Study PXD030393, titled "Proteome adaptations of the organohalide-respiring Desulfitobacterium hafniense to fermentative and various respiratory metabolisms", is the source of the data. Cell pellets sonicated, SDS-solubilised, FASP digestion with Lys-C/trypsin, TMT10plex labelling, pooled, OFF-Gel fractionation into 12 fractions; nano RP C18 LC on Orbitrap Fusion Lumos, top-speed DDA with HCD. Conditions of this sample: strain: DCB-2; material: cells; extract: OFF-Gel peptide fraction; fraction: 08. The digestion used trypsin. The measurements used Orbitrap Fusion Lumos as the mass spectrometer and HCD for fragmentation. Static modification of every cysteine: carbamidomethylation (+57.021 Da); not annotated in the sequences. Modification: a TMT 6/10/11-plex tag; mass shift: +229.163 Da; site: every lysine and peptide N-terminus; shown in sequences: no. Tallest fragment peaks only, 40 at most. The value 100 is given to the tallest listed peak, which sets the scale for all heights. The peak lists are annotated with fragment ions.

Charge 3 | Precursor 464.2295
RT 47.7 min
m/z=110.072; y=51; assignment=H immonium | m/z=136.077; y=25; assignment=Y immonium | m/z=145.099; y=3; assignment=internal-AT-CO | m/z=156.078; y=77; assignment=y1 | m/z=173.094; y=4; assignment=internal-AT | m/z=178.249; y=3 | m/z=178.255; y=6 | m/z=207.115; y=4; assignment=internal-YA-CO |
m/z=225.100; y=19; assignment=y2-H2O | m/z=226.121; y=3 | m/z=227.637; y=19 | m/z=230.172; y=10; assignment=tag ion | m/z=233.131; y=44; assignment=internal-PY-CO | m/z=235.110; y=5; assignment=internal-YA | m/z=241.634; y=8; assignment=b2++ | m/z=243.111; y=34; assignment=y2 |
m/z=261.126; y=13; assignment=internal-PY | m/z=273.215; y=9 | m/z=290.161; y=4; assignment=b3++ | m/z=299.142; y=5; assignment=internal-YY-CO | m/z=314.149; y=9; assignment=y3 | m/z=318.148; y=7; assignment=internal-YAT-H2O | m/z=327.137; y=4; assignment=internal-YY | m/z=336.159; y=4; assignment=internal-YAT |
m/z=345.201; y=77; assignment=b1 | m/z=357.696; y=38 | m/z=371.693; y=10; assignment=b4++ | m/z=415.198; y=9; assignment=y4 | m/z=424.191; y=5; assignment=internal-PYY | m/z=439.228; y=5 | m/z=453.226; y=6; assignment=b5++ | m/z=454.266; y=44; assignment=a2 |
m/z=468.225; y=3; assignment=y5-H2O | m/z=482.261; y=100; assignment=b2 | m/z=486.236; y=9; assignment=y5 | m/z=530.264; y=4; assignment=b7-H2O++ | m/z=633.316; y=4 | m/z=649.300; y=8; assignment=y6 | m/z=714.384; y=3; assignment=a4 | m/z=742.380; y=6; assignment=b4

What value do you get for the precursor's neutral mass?
1389.667 Da, where the mass equals 3 times (m/z − 1.00728).

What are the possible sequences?
- DHPYYATASH, 99%

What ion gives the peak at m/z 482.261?
What appears at m/z 482.261 is b2, namely the first 2 residues (DH), charge 1+.

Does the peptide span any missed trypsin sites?
No site was missed.

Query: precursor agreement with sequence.
The error is +10.8 ppm relative to the theoretical m/z of 464.2245.

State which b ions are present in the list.
b1, b2, b3, b4 and b5.